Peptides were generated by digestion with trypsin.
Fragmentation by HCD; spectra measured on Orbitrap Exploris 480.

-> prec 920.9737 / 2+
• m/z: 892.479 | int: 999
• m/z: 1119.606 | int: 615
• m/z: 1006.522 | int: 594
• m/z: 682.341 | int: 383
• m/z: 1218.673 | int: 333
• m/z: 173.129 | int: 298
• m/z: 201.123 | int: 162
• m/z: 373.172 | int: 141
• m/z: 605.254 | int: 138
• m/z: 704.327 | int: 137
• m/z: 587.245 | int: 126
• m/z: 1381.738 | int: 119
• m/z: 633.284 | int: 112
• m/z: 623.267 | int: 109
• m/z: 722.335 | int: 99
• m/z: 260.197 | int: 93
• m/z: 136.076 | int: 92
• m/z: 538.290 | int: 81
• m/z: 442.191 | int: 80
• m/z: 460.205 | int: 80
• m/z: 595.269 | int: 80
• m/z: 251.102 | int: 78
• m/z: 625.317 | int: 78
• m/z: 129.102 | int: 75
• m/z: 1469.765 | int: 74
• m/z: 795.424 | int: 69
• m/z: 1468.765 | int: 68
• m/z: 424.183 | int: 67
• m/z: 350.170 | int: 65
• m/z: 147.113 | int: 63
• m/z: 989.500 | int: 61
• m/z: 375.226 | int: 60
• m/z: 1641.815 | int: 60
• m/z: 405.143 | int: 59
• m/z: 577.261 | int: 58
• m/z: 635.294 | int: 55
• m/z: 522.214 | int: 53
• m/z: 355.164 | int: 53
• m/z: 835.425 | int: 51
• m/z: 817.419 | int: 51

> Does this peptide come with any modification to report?
Nope.

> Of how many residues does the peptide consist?
Its length is 17 residues.

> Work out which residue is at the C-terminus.
Lysine, i.e. K.

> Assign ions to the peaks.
[(147.113, "y1 +K"), (260.197, "y2 +L"), (375.226, "y3 +D"), (538.290, "y4 +Y"), (625.317, "y5 +S"), (682.341, "y6 +G"), (795.424, "y7 +I"), (892.479, "y8 +P"), (1006.522, "y9 +N"), (1119.606, "y10 +L"), (1218.673, "y11 +V"), (1381.738, "y12 +Y"), (1468.765, "y13 +S"), (201.123, "b2 +SL"), (373.172, "b4 +GD"), (460.205, "b5 +S"), (623.267, "b6 +Y"), (722.335, "b7 +V"), (835.425, "b8 +L"), (129.102, "y1-H2O"), (989.500, "y9-NH3"), (355.164, "b4-H2O"), (442.191, "b5-H2O"), (605.254, "b6-H2O"), (704.327, "b7-H2O"), (173.129, "a2"), (595.269, "a6"), (251.102, "internal-SY"), (350.170, "internal-SYV"), (633.284, "internal-PIGSYD"), (136.076, "immonium Y"), (1469.765, "y13+i")]

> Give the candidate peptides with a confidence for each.
SLGDSYVLNPIGSYDLK (prob. 99%)

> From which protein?
Carboxypeptidase-like regulatory domain-containing protein (Celly_0485, F0R9J8, Cellulophaga lytica), residues 109 to 125.

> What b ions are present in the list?
b2, b4, b5, b6, b7 and b8.

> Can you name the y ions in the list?
y1, y2, y3, y4, y5, y6, y7, y8, y9, y10, y11, y12 and y13.

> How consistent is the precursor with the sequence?
Calc. m/z 920.9700, error +4.0 ppm.